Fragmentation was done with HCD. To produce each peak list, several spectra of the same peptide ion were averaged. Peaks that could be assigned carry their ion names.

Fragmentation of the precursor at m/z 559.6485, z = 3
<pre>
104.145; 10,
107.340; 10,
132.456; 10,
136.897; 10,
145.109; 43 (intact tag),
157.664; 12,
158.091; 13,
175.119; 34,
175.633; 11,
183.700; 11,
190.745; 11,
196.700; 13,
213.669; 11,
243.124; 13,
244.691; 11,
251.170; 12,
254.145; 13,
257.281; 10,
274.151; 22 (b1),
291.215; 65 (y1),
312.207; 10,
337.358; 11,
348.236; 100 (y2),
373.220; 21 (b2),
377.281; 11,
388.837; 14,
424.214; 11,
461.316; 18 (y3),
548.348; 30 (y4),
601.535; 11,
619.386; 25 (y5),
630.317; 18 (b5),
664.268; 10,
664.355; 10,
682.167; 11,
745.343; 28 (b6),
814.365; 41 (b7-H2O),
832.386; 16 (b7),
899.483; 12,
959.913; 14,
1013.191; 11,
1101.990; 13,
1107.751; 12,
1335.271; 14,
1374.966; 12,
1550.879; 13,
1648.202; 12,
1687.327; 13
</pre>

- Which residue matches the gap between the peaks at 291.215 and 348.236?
  Between the peaks lies a gap of 57.021, matching glycine (G), for which the residue mass is 57.021.

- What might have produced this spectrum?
  (+144.10)-EVADADSLIASLGK(+144.10)
ID confidence: 0.99

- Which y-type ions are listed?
  y1, y2, y3, y4 and y5.